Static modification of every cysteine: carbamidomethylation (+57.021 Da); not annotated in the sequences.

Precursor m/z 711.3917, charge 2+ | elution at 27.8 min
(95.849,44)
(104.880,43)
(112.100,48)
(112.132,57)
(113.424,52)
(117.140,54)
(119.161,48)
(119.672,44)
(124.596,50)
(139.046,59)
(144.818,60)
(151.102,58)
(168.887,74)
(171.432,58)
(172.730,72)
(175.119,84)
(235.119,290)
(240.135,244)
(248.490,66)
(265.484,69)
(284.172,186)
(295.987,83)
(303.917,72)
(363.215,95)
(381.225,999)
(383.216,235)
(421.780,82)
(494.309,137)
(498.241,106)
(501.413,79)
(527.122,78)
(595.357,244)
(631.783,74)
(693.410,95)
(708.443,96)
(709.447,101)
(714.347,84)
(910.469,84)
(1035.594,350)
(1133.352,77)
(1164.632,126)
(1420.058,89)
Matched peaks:
y2 284.172
y3 381.225
y4 494.309
y5 595.357
y6 708.443
y9 1035.594
y10 1164.632
b7 714.347
y3-H2O 363.215
b3-H2O 240.135
b9-H2O 910.469
int. PH 235.119
Possible sequences:
#1 GSIEGNK[+27.9949]ITIPHK 90%
Modifications: formylation on K7 | Mass error: +1.0 ppm | Share of listed intensity explained: 57% | Bond coverage: 7 of 12 | Protein: Lipocalin-like domain-containing protein (CLI71_06360, A0A2A6EFJ4) | Position in protein: 99-111 | Taxon: Prevotella intermedia

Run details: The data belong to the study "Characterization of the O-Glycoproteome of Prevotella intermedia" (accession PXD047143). Species of origin: Prevotella intermedia ATCC 25611 = DSM 20706. The sample: strain: ATCC 25611. The proteins were cleaved with trypsin. MS instrument: Orbitrap Fusion Lumos.